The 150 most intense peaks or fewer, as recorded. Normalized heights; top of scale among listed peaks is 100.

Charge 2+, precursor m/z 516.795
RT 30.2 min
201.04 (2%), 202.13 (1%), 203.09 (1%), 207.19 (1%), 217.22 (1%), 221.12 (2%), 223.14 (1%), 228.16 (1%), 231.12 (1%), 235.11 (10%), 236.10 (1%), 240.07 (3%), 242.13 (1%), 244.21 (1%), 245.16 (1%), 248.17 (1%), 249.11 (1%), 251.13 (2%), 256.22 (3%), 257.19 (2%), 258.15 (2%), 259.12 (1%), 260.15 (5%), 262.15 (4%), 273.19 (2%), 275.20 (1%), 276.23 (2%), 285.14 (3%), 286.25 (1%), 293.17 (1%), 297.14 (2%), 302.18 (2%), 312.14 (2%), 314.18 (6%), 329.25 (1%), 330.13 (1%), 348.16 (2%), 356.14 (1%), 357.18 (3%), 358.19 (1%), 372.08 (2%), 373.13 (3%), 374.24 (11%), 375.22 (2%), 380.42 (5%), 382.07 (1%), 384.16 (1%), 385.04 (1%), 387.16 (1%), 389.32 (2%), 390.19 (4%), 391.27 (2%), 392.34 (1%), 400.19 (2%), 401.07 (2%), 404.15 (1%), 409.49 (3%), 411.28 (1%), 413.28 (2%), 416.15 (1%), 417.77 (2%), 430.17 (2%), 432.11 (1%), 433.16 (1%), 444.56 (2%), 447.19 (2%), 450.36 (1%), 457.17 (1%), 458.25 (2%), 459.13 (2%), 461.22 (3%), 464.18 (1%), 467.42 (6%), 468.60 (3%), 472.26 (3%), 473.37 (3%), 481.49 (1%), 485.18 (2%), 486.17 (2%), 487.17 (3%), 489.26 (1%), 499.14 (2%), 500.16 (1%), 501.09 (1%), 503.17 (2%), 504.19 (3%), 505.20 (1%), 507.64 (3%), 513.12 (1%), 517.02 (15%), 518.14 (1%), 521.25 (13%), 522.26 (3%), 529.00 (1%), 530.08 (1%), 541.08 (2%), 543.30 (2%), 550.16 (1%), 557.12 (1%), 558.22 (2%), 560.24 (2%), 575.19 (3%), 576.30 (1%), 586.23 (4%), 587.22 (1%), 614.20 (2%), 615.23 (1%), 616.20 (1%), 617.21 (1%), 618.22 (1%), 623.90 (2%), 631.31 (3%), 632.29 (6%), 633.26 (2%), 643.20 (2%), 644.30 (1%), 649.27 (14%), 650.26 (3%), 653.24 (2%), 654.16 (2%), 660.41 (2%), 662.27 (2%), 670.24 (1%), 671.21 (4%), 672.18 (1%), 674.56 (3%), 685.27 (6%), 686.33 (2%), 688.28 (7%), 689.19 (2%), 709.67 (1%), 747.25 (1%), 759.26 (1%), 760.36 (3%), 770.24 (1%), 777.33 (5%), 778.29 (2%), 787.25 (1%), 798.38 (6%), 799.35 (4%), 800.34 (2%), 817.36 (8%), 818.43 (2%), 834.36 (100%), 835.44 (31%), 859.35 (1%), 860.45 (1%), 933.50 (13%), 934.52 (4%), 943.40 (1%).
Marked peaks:
* 260.15 = y2
* 374.24 = y3
* 521.25 = y4
* 649.27 = y5
* 777.33 = y6
* 834.36 = y7
* 933.50 = y8
* 256.22 = b3
* 357.18 = y3-NH3
* 504.19 = y4-NH3
* 632.29 = y5-NH3
* 760.36 = y6-NH3
* 817.36 = y7-NH3
* 358.19 = y3-NH3 iso1
* 375.22 = y3 iso1
* 505.20 = y4-NH3 iso1
* 522.26 = y4 iso1
* 633.26 = y5-NH3 iso1
* 650.26 = y5 iso1
* 778.29 = y6 iso1
* 818.43 = y7-NH3 iso1
* 835.44 = y7 iso1
* 934.52 = y8 iso1
Top candidate: VVGQQFNIK 0.99
Mods: none; Formula: C47H77N13O13; Calculated monoisotopic mass: 1031.5764 Da; Explained intensity: 47%; Backbone bonds with an ion: 7 of 8; Protein match: Chromosomal replication initiator protein DnaA (dnaA, P05648); Location: 362-370; Protein's organism: Bacillus subtilis; Order not fixed by the main ion series: I8-K9

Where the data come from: In terms of species, the sample is from Bacillus subtilis subsp. subtilis NCIB 3610 = ATCC 6051 = DSM 10. Sample conditions: strain: NCIB 3610; material: pellicle biofilm cells; time: 32 h. Enzyme used for proteolysis: trypsin. Precursors were fragmented using HCD. Fragment masses are of low resolution, good to about 0.5 m/z.